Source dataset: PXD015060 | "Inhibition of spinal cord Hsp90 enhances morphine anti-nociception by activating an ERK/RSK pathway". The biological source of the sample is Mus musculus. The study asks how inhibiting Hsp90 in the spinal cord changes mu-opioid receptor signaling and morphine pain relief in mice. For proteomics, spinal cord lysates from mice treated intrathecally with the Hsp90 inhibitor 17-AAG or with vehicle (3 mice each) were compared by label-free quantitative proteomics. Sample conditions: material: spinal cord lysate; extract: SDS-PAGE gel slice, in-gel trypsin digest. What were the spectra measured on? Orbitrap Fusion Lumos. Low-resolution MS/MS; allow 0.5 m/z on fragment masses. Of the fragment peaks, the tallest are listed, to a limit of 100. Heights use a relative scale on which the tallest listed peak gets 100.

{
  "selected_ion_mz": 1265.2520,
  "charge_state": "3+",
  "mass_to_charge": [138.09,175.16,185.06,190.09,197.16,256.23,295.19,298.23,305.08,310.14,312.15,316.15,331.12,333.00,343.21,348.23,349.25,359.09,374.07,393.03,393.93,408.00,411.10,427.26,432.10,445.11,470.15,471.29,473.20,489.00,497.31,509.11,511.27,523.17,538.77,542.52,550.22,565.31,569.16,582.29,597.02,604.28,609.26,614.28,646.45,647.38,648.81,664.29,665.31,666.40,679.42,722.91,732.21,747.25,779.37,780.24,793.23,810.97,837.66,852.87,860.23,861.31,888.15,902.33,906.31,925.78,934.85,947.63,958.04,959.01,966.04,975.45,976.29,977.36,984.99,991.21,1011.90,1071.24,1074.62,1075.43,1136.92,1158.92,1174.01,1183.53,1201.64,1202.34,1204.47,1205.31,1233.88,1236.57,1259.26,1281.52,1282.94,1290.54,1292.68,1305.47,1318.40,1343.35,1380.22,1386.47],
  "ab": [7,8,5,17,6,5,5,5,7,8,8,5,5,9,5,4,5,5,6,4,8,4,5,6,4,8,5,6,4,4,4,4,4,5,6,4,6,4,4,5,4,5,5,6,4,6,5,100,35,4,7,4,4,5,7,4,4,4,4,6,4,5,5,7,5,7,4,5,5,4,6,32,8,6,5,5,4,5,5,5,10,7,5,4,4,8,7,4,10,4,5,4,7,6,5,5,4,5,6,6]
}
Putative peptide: unidentified
Precursor neutral mass: 3792.734 Da